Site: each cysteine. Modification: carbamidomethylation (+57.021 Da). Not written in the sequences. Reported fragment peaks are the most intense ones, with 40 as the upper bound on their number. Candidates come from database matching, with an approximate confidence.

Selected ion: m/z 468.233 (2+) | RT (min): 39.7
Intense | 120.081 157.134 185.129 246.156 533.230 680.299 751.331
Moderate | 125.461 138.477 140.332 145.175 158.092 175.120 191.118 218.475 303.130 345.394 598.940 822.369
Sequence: LAAFGDDAR (confidence 0.99)
Modified residues: none; Formula: C40H62N12O14; Theoretical neutral mass: 934.4508 Da; Share of listed intensity explained: 80%; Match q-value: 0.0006; Protein: Obg-like ATPase 1 (KXV57_008773, A0A229WGK1); Protein positions: 272-280; Organism: Aspergillus fumigatus
Peak labels: F immonium (120.08), a2 (157.13), y1-NH3 (158.09), y1 (175.12), b2 (185.13), y2 (246.16), y5 (533.23), y6 (680.30), y7 (751.33), y8 (822.37)

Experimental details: This one is from Aspergillus fumigatus CEA10. Sample conditions: strain: CEA10; extract: SDS buffer extract. The peptides result from digestion with trypsin. MS instrument: Q Exactive HF.